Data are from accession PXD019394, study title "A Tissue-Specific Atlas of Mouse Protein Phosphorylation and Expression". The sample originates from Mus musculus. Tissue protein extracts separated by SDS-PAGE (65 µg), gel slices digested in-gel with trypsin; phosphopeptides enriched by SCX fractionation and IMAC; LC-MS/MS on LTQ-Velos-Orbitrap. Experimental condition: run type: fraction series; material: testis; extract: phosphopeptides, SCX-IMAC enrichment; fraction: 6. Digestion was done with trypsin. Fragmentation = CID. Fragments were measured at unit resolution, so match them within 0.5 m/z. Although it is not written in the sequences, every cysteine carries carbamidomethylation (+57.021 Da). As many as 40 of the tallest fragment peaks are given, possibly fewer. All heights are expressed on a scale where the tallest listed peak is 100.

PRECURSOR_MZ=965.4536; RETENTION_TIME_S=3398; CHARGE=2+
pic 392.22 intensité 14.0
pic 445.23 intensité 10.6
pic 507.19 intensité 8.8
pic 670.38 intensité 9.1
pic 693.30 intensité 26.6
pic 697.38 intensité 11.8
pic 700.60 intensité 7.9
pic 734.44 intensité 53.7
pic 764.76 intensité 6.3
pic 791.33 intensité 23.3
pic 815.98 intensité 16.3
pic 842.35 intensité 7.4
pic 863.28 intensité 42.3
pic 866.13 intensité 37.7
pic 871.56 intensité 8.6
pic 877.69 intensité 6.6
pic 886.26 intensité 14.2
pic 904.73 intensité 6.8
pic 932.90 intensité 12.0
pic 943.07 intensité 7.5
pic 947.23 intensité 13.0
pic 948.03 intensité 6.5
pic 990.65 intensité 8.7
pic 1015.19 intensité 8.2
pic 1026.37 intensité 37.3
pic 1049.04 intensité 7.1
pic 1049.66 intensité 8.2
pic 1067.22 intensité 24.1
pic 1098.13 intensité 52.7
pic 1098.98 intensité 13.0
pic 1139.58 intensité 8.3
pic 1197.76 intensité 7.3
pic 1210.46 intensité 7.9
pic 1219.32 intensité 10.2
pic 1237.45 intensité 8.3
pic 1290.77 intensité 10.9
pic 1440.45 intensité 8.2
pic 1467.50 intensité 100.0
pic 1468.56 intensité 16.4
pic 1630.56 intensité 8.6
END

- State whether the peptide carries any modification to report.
  None to report.

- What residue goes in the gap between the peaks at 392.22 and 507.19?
  The gap amounts to 114.97; the matching residue is aspartate (D) at residue mass 115.03.

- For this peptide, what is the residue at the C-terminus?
  Arginine, i.e. R.

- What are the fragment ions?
  392.22 → y3
445.23 → b4-H2O
507.19 → y4
693.30 → y5
734.44 → y12++
791.33 → b7
815.98 → y13++
863.28 → y7
866.13 → y14++
886.26 → b8-H2O
1026.37 → y8
1067.22 → b9
1139.58 → y9
1210.46 → y10
1237.45 → b11
1467.50 → y12
1468.56 → y12 13C
1630.56 → y13

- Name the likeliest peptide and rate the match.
  VVTYPCALYGLWDCGR (confidence 99%)

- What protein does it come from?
  Tudor domain-containing protein 6 (Tdrd6, P61407), residues 370 to 385.

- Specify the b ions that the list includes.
  b7, b9 and b11.

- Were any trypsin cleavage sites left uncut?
  Zero.

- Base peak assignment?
  m/z 1467.50 is labelled y12, which refers to the last 12 residues (PCALYGLWDCGR), charge 1+.